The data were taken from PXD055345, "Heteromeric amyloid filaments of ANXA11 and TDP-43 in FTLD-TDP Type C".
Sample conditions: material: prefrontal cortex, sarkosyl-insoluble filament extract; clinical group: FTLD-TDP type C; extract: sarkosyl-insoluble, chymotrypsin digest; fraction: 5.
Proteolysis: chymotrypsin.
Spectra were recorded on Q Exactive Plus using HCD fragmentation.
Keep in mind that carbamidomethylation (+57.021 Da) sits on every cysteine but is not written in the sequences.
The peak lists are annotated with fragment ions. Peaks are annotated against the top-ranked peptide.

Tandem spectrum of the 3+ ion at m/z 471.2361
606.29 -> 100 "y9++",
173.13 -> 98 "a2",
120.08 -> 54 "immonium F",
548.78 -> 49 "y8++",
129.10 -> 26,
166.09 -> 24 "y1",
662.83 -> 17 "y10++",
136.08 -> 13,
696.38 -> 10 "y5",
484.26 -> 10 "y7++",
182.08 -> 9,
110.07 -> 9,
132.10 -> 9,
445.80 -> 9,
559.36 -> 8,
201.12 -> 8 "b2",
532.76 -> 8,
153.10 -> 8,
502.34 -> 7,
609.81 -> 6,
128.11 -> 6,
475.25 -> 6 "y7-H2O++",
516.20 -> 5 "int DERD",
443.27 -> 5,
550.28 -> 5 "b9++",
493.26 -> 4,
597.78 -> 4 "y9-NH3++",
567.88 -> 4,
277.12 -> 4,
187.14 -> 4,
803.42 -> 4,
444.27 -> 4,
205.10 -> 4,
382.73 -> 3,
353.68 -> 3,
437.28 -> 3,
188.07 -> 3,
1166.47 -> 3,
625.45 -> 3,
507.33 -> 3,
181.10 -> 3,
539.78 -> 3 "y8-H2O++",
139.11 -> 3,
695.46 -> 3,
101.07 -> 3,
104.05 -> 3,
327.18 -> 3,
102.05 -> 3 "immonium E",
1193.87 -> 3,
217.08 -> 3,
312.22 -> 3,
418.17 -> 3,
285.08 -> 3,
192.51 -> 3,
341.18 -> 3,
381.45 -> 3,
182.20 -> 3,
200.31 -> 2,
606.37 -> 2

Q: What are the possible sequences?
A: SIDERDLRNFF (confidence 99%)

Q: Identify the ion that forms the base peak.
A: Assignment for m/z 606.29: y9++, i.e. the last 9 residues (DERDLRNFF), charge 2+.

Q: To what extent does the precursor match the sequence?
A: Calculated m/z: 471.2370; error: -1.9 ppm.

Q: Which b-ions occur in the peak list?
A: b2 and b9.

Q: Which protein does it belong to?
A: RNA-binding protein 12B (RBM12B, Q8IXT5), residues 294 to 304.